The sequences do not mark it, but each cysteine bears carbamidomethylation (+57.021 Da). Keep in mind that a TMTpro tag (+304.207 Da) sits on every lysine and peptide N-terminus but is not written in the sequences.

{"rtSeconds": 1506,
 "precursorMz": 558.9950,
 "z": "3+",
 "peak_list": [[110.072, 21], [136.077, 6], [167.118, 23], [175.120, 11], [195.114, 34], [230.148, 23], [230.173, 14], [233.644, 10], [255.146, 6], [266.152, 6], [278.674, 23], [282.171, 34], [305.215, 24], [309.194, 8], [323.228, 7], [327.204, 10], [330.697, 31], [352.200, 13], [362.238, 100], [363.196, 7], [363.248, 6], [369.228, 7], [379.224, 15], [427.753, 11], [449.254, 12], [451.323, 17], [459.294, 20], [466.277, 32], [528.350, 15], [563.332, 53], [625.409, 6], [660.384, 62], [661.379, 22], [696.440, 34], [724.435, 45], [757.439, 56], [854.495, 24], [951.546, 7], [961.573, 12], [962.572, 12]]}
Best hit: GPPPAPPPPPPPPR (0.99)
Mods: only the fixed ones
Molecular formula: C74[13C]7H124N18[15N]2O18
Monoisotopic mass: 1673.9578 Da
Error: +3.2 ppm
Intensity explained: 78%
Bond coverage: 10 of 13
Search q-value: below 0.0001
Organism: Mus musculus
Precursor neutral mass: 1673.963 Da
Order not shown by the fragments: P3-A5
Marked peaks: 167.118 (internal PP-CO), 175.120 (y1), 195.114 (internal PP), 233.644 (y4 2+), 255.146 (y2-NH3), 266.152 (internal PPA), 282.171 (y5 2+), 305.215 (tag ion), 330.697 (y6 2+), 352.200 (y3-NH3), 362.238 (b1), 369.228 (y3), 379.224 (y7 2+), 427.753 (y8 2+), 449.254 (y4-NH3), 459.294 (b2), 466.277 (y4), 528.350 (a3), 563.332 (y5), 660.384 (y6), 696.440 (a5), 724.435 (b5), 757.439 (y7), 854.495 (y8), 951.546 (y9)

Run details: The specimen is from Mus musculus. Recorded for this sample: material: medial prefrontal cortex. Protein cleavage by trypsin. Mass spectrometer used: Orbitrap Fusion Lumos.